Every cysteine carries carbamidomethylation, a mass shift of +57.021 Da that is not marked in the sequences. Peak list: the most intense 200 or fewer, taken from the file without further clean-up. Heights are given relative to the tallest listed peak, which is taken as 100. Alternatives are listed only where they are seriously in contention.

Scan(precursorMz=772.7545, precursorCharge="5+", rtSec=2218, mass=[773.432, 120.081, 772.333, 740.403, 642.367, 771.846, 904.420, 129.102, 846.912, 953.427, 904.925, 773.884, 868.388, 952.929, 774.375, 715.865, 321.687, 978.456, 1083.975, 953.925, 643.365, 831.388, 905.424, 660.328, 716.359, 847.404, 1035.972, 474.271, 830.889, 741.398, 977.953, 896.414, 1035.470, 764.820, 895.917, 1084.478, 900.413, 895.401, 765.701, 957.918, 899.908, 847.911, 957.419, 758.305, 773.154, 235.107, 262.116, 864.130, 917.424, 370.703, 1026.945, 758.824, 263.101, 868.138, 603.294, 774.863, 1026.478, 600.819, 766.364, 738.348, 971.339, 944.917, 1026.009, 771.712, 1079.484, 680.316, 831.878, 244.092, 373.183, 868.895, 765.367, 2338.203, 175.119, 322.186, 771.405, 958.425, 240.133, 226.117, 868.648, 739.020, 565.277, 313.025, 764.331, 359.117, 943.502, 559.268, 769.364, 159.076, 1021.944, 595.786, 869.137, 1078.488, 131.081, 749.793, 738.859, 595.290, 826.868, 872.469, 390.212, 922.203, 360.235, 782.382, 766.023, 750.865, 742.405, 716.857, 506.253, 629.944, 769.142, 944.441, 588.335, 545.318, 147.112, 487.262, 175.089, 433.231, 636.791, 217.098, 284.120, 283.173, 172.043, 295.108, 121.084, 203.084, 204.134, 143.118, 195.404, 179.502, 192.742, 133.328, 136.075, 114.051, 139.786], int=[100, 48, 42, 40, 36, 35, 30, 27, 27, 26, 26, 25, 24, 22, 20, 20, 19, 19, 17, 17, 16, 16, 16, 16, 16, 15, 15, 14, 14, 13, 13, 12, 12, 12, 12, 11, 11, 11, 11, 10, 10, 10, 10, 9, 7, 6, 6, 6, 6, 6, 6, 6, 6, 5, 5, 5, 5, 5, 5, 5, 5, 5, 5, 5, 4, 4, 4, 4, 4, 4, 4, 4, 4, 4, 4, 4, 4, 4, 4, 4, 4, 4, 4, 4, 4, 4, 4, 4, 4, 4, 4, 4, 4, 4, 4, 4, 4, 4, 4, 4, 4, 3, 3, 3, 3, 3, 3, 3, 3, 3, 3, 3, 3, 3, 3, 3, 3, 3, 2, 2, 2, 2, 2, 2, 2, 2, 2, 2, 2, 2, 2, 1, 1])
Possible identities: {"FNKPSIDDSRPMSANEDFDFDTEEKATEPANGKR picked at isotope +1": 0.90}
Modified residues: none | Calculated mass: 3857.7439 Da | Matched intensity: 46% | Bond coverage: 19 of 33 | Protein: Putative ankyrin repeat domain-containing protein 26-like protein (ANKRD26P1, Q6NSI1) | Precursor neutral mass: 3858.736 Da (M+1 peak) | Residues whose order the peaks leave open: F1-N2, S5-D8, S9-S13, A14-N15, F20-D21, T22-E23, E24-K25, T27-E28, G32-K33
Peak assignments:
| m/z | ion |
|---|---|
| 175.119 | y1 |
| 360.235 | y3 |
| 474.271 | y4 |
| 545.318 | y5 |
| 642.367 | y6 |
| 321.687 | y6(2+) |
| 872.469 | y8 |
| 943.502 | y9 |
| 600.819 | y11(2+) |
| 715.865 | y13(2+) |
| 846.912 | y15(2+) |
| 904.420 | y16(2+) |
| 603.294 | y16(3+) |
| 977.953 | y17(2+) |
| 1035.470 | y18(2+) |
| 262.116 | b2 |
| 390.212 | b3 |
| 487.262 | b4 |
| 917.424 | b8 |
| 738.348 | b13(2+) |
| 830.889 | b15(2+) |
| 895.401 | b16(2+) |
| 952.929 | b17(2+) |
| 1026.478 | b18(2+) |
| 1083.975 | b19(2+) |
| 895.917 | y16-NH3(2+) |
| 1026.945 | y18-NH3(2+) |
| 373.183 | b3-NH3 |
| 765.367 | b14-NH3(2+) |
| 769.142 | precursor-NH3(5+) |
| 131.081 | SA-CO internal |
| 159.076 | SA internal |
| 235.107 | DF-CO internal |
| 244.092 | NE internal |
| 263.101 | DF internal |
| 359.117 | NED internal |
| 120.081 | imm F |
| 121.084 | imm F M+1 |
| 322.186 | y6(2+) M+1 |
| 643.365 | y6 M+1 |
| 831.388 | b15(2+) M+1 |
| 896.414 | y16-NH3(2+) M+1 |
| 904.925 | y16(2+) M+1 |
| 905.424 | y16(2+) M+2 |
| 953.427 | b17(2+) M+1 |
| 953.925 | b17(2+) M+2 |
| 978.456 | y17(2+) M+1 |
| 1035.972 | y18(2+) M+1 |
| 1084.478 | b19(2+) M+1 |

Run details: Source species: Homo sapiens. Fragmentation | HCD.